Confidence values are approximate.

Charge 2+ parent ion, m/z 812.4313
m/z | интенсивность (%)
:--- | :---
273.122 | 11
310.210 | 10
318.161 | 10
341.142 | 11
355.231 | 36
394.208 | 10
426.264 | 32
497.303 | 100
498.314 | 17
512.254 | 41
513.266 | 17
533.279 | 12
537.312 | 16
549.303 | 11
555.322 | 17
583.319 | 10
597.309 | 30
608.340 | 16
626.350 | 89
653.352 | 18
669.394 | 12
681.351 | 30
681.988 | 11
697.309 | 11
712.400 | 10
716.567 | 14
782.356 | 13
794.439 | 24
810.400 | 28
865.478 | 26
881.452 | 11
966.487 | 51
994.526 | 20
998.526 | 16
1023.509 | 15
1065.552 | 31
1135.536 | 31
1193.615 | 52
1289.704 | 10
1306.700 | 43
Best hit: AVLAAAEPGDAVQILAD
Assignment confidence: confident
Modifications: none; Theoretical neutral mass: 1622.8516 Da; Bonds covered: 8 of 16; Organism: Caulobacter vibrioides; Observed mass: 1622.848 Da; Peptide ends: one end was not made by the enzyme; Residues whose order the peaks leave open: A1-A4, P8-A11, L15-D17
Peaks accounted for:
497.303  b(6)
626.350  b(7)
1193.615  b(13)
966.487  b(11)
1306.700  b(14)
355.231  b(4)
426.264  b(5)
1065.552  b(12)
608.340  b(7)-H2O
998.526  y(10)
341.142  PGDA internal
712.400  y(7)-NH3
318.161  y(3)

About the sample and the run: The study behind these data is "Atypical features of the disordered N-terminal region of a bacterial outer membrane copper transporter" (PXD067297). Organism(s): Caulobacter vibrioides NA1000. Sample details: strain: NA1000; medium: PYE. The protein sample was treated with trypsin for digestion. The instrument in this experiment was timsTOF Pro.